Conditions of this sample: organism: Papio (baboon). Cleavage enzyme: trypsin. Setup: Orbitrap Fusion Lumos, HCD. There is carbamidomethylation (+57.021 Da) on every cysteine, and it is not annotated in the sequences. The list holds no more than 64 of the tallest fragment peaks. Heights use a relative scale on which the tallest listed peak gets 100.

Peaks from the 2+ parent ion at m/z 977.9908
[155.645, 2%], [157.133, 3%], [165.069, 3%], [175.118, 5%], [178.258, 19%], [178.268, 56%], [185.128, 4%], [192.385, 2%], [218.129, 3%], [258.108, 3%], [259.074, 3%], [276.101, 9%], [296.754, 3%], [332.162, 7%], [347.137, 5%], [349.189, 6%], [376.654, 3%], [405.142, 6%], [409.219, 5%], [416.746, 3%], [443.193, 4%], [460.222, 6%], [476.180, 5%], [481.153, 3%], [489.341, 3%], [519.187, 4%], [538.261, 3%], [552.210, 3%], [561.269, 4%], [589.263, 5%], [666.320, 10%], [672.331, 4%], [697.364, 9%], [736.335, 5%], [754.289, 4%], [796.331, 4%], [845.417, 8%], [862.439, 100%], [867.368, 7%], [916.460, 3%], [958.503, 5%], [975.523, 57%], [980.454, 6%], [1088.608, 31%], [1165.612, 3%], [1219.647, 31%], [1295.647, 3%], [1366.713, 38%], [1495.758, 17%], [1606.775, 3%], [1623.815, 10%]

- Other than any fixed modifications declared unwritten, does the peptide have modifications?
  Yes (oxidation on M3).

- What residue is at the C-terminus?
  That is arginine (R).

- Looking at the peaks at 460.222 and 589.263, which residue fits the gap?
  The interval measures 129.041 and matches glutamate (E), residue mass 129.043.

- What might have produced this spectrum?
  LAM(+15.99)QEFMILPVGAESFR
Confidence in the match: 0.99

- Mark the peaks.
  [(175.118, "y1"), (409.219, "y3"), (538.261, "y4"), (666.320, "y6"), (862.439, "y8"), (975.523, "y9"), (1088.608, "y10"), (1219.647, "y11"), (1366.713, "y12"), (1495.758, "y13"), (1623.815, "y14"), (185.128, "b2"), (332.162, "b3"), (460.222, "b4"), (589.263, "b5"), (736.335, "b6"), (867.368, "b7"), (980.454, "b8"), (845.417, "y8-NH3"), (958.503, "y9-NH3"), (1606.775, "y14-NH3"), (443.193, "b4-NH3"), (672.331, "b6-CH4SO"), (916.460, "b8-CH4SO"), (157.133, "a2"), (561.269, "a5"), (258.108, "internal QE"), (276.101, "internal M(+15.99)Q"), (347.137, "internal AM(+15.99)Q"), (405.142, "internal M(+15.99)QE"), (476.180, "internal AM(+15.99)QE"), (552.210, "internal M(+15.99)QEF")]

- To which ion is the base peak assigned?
  At m/z 862.439: y8, corresponding to the last 8 residues (PVGAESFR), charge 1+.

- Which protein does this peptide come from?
  phosphopyruvate hydratase (ENO2, A0A096MTX5, Papio anubis), residues 163 to 179.